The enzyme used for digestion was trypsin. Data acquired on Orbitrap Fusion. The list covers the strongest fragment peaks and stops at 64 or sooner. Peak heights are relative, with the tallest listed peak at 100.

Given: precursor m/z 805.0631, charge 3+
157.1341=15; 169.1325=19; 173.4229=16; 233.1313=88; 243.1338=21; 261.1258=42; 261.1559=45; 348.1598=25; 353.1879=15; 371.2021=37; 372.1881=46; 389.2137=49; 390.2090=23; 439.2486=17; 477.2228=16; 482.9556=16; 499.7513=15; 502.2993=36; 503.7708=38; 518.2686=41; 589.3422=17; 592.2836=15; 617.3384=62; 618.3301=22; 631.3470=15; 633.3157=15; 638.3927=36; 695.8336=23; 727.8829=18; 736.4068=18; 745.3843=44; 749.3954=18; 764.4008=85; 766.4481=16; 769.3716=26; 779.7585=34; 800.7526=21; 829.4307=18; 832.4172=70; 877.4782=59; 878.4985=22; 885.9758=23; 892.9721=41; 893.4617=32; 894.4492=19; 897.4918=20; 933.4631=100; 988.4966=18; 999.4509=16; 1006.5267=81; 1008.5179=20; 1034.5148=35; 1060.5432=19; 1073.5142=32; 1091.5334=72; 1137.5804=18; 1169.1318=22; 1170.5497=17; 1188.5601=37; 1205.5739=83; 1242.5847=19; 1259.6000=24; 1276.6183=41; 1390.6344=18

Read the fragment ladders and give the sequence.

Taking the precursor at m/z 805.0631 with its charge of 3+, we get a neutral mass of 2412.167 Da.

For the y series, read from the C-terminus and start from water plus a proton (19.018):
y2 261.1559: +242.1381 = tentatively E + L/I, or K + N, order unknown
y3 389.2137: +128.0578 = Q
y4 502.2993: +113.0856 = L/I
y5 631.3470: +129.0477 = E
y6 745.3843: +114.0373 = N
y7 832.4172: +87.0329 = S
y8 933.4631: +101.0459 = T
y9 1034.5148: +101.0517 = T
y10 1091.5334: +57.0186 = G
y11 1205.5739: +114.0405 = N
y12 1276.6183: +71.0444 = A
Gap from the last y ion to MH+: 1136.56 = an unresolved gap

b ions, from the N-terminus, starting at a proton (1.007):
b2 261.1258: +260.1185 = tentatively L/I + M(+15.99), or P + Y, order unknown
b3 348.1598: +87.0340 = S
b5 518.2686: +170.1088 = tentatively A + V, or G + L/I, order unknown
b6 617.3384: +99.0698 = V
b7 764.4008: +147.0624 = F
b8 877.4782: +113.0774 = L/I
b9 1006.5267: +129.0485 = E
b10 1137.5804: +131.0537 = M

These steps get as far as {260.1185}S{170.1088}VFLEMANGTTSNELQ{242.1381}, leaving the gaps open. L = Leu or Ile.

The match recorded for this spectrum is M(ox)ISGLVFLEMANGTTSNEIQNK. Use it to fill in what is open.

260.1185 Da is M(ox)I, whose residues add up to 260.119.
170.1088 Da is GL, whose residues add up to 170.106.
242.1381 Da is NK, whose residues add up to 242.138.
The whole peptide comes to 2412.166 Da, against 2412.167 measured.

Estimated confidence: 99%
Ion assignments:
mz,ion
261.1559,y2
389.2137,y3
502.2993,y4
631.3470,y5
745.3843,y6
832.4172,y7
933.4631,y8
1034.5148,y9
1091.5334,y10
1205.5739,y11
1276.6183,y12
261.1258,b2
348.1598,b3
518.2686,b5
617.3384,b6
764.4008,b7
877.4782,b8
1006.5267,b9
1137.5804,b10
371.2021,y3-H2O
372.1881,y3-NH3
1073.5142,y10-H2O
1188.5601,y11-NH3
1259.6000,y12-NH3
1390.6344,y13-NH3
233.1313,a2
589.3422,a6
736.4068,a7
243.1338,LE internal